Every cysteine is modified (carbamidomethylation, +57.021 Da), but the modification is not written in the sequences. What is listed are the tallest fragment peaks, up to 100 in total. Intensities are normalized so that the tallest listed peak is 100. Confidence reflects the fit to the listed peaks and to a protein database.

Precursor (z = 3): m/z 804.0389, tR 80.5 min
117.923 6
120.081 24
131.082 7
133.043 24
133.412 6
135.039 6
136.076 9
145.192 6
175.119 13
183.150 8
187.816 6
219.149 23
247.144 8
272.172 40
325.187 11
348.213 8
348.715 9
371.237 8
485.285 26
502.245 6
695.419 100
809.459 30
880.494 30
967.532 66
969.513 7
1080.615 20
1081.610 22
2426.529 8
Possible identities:
1) VFCNMETGETCISANPLNVPR selected as M+1: 90%
Calculated monoisotopic mass: 2408.0923 Da
Cleavages seen: 10 of 20
From protein: Collagen alpha-1(III) chain (COL3A1, P02461)
Position in protein: 1292-1312
Protein's organism: Homo sapiens
Observed mass: 2409.095 Da (M+1 peak)
Ion assignments:
* 175.119 = y1
* 272.172 = y2
* 371.237 = y3
* 485.285 = y4
* 695.419 = y6
* 348.213 = y6 2+
* 809.459 = y7
* 880.494 = y8
* 967.532 = y9
* 1080.615 = y10
* 247.144 = b2
* 219.149 = a2
* 325.187 = internal-NPL
* 120.081 = imm F
* 133.043 = imm C(cam)
* 348.715 = y6 2+ M+1
* 1081.610 = y10 M+1

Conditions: The sample originates from Homo sapiens. Conditions of this sample: material: cerebrospinal fluid; method: label-free nanoLC-MS/MS, Q Exactive DDA Top12. Peptide fragmentation: HCD.